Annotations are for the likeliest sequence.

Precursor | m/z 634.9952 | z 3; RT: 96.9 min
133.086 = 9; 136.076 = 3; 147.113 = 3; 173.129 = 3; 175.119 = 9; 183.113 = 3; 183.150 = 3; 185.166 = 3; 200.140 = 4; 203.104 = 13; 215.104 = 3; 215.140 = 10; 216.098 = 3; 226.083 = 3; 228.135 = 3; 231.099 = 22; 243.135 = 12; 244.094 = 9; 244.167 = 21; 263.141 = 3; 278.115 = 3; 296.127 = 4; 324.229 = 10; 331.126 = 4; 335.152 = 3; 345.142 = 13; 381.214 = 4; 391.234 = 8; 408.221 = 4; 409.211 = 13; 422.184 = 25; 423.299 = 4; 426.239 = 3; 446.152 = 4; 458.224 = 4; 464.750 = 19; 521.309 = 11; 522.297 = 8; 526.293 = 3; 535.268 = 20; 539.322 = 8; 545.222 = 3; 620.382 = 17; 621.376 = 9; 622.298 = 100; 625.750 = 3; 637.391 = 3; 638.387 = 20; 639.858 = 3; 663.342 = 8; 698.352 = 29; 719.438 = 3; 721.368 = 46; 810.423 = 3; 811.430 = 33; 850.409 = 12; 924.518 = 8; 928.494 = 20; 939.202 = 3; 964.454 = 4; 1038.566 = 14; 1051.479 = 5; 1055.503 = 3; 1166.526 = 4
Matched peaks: 175.119 y1 +R; 335.152 y2 +C[+57.0215]; 422.184 y3 +S; 535.268 y4 +L; 622.298 y5 +S; 721.368 y6 +V; 850.409 y7 +E; 964.454 y8 +N; 1051.479 y9 +S; 1166.526 y10 +D; 216.098 b2 +QS; 426.239 b4 +PL; 539.322 b5 +L; 638.387 b6 +V; 296.127 b3-NH3; 408.221 b4-H2O; 409.211 b4-NH3; 521.309 b5-H2O; 522.297 b5-NH3; 620.382 b6-H2O; 719.438 b7-H2O; 215.104 internal VD; 226.083 internal NE-H2O; 244.094 internal NE; 324.229 internal PLL; 331.126 internal SNE; 423.299 internal PLLV; 446.152 internal DSNE; 637.391 internal PLLVVD
Interpretation: QSPLLVVDSNEVSLSC[+57.0215]R (99%)
Modified residues: carbamidomethylation on C16; Molecular formula: C79H135N23O29S; Theoretical neutral mass: 1901.9517 Da; Precursor mass error: +6.3 ppm; Cleavages seen: 14 of 16; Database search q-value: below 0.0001; Source protein: T-cell-specific surface glycoprotein CD28 (Cd28, P31041); Precursor neutral mass: 1901.964 Da
Likely co-fragmented peptide: TENLLGSYFPK (2+), giving 147.113 y1; 231.099 b2; 244.167 y2; 345.142 b3; 391.234 y3; 458.224 b4; 698.352 y6; 924.518 y8; 1038.566 y9

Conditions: Material from Mus musculus was analysed. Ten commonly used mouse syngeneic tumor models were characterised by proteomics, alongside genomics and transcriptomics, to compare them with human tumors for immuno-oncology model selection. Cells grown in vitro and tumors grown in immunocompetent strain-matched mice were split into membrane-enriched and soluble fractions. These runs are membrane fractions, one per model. Experimental condition: strain: EL4; tumor type: T cell lymphoma; extract: membrane-enriched fraction. enzyme=trypsin. Mass spectrometer: Q Exactive. Fragmentation method: HCD.